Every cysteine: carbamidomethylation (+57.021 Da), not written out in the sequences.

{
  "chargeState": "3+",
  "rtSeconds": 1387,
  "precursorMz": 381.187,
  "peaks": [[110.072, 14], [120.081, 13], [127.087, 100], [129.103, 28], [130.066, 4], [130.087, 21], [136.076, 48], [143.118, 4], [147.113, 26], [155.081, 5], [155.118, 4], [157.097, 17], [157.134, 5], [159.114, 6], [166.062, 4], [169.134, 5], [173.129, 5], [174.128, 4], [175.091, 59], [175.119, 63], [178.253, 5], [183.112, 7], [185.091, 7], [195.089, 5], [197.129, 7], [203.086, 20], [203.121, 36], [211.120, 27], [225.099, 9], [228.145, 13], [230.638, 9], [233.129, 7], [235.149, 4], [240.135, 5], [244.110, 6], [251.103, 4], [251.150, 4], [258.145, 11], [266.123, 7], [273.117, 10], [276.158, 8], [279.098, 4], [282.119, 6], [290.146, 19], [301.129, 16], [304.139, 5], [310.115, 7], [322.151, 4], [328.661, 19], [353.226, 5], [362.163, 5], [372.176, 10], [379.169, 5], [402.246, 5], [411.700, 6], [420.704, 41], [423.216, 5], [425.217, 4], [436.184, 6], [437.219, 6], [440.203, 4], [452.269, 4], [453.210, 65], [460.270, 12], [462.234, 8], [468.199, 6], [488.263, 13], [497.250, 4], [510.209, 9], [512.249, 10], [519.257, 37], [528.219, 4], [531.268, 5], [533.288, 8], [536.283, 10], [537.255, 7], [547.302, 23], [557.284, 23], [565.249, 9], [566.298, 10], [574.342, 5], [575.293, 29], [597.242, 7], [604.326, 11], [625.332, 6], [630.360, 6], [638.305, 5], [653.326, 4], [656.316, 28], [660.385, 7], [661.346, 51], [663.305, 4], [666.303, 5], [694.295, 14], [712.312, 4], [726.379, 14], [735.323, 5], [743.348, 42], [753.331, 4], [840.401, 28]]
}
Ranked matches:
* AMVPSHGWEK	0.99
Theoretical neutral mass: 1140.5386 Da | Backbone bonds with an ion: 8 of 9 | Neutral mass: 1140.539 Da | Specificity: one end was not made by the enzyme
Fragment ions: 147.113 [y1] | 276.158 [y2] | 462.234 [y3] | 519.257 [y4] | 656.316 [y5] | 328.661 [y5^2+] | 743.348 [y6] | 372.176 [y6^2+] | 840.401 [y7] | 420.704 [y7^2+] | 203.086 [b2] | 129.103 [y1-H2O] | 130.087 [y1-NH3] | 258.145 [y2-H2O] | 130.066 [y2-NH3^2+] | 638.305 [y5-H2O] | 411.700 [y7-H2O^2+] | 175.091 [a2] | 282.119 [SHG internal] | 304.139 [PSH-H2O internal] | 322.151 [PSH internal] | 468.199 [SHGW internal] | 510.209 [HGWE internal] | 565.249 [PSHGW internal] | 694.295 [PSHGWE internal] | 110.072 [immonium H]

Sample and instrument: Taxon: Moorella thermoacetica ATCC 39073. Experimental condition: strain: ATCC 39073. Enzyme used for proteolysis: trypsin. Instrument: Orbitrap Fusion Lumos; fragmentation: HCD.